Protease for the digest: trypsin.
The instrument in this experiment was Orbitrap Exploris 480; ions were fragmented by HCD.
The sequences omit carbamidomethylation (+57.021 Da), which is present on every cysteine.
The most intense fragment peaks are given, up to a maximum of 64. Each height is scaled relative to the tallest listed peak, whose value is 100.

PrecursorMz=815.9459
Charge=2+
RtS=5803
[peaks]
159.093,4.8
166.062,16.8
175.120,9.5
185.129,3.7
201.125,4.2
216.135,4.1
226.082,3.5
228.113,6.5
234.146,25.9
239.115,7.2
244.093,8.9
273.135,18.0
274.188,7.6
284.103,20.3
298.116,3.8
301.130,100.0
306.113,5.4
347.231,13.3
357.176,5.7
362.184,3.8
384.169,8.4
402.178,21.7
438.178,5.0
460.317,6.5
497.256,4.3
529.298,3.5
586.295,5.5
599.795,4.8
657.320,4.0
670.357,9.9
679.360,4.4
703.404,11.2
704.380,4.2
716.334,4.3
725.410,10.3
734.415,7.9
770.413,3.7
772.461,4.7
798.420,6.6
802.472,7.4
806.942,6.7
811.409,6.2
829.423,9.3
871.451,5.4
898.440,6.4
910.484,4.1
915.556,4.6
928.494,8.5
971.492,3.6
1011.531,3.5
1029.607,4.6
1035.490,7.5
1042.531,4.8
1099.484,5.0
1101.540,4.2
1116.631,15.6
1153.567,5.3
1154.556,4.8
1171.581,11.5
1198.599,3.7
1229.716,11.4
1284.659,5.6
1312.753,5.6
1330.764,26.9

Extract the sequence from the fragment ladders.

Precursor (2+) at m/z 815.9459: neutral mass 1629.877 Da.

y fragments, read from the C-terminus, starting with one water and one proton (19.018):
y2 234.146: +215.128 = a gap that fits K + S (order open)
y3 347.231: +113.085 = L/I
y4 460.317: +113.086 = L/I
y6 703.404: +243.087 = a gap that fits D + Q, or E + N, or G + W (order open)
y7 802.472: +99.068 = V
y8 915.556: +113.084 = L/I
y9 1029.607: +114.051 = N
y10 1116.631: +87.024 = S
y11 1229.716: +113.085 = L/I
y12 1330.764: +101.048 = T
Intact peptide (MH+) less the final y ion: 300.12 = a gap that fits H + Y, or N + W (order open)

Here is the b series, read from the N-terminus and starting from a proton (1.007):
b2 301.130: +300.123 = a gap that fits H + Y, or N + W (order open)
b3 402.178: +101.048 = T
b ion 716.334: +314.156 = a gap that fits K + W, or Q + W (order open)
b ion 829.423: +113.089 = L/I
b ion 928.494: +99.071 = V
b ion 1042.531: +114.037 = N
b ion 1171.581: +129.050 = E
b ion 1284.659: +113.078 = L/I
Interval from the last b ion to the full peptide (MH+ less H2O): 328.21 = a gap, not read here

Result: [gap 300.123]TLSNLVNELL[gap 215.128], incomplete where a mass is shown. L is written for L/I.

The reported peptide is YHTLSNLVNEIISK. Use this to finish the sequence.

300.123: YH, 300.122 by calculation
215.128: SK, 215.127 by calculation
Calculated mass 1629.873 Da; observed 1629.877 Da.

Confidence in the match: 99%
Annotation: int(LS) at 201.125 | y2-H2O+ at 216.135 | int(NE-H2O) at 226.082 | y2+ at 234.146 | int(HT) at 239.115 | int(NE) at 244.093 | a2+ at 273.135 | b2+ at 301.130 | y3+ at 347.231 | int(NEI) at 357.176 | b3-H2O+ at 384.169 | b3+ at 402.178 | y4+ at 460.317 | b4-H2O+ at 497.256 | b10++ at 586.295 | y6+ at 703.404 | b6+ at 716.334 | y13-H2O++ at 725.410 | y13++ at 734.415 | y7+ at 802.472 | precursor-H2O++ at 806.942 | b7-H2O+ at 811.409 | b7+ at 829.423 | b8-H2O+ at 910.484 | y8+ at 915.556 | b8+ at 928.494 | y9+ at 1029.607 | b9+ at 1042.531 | y10+ at 1116.631 | b10-H2O+ at 1153.567 | b10-NH3+ at 1154.556 | b10+ at 1171.581 | y11+ at 1229.716 | b11+ at 1284.659 | y12-H2O+ at 1312.753 | y12+ at 1330.764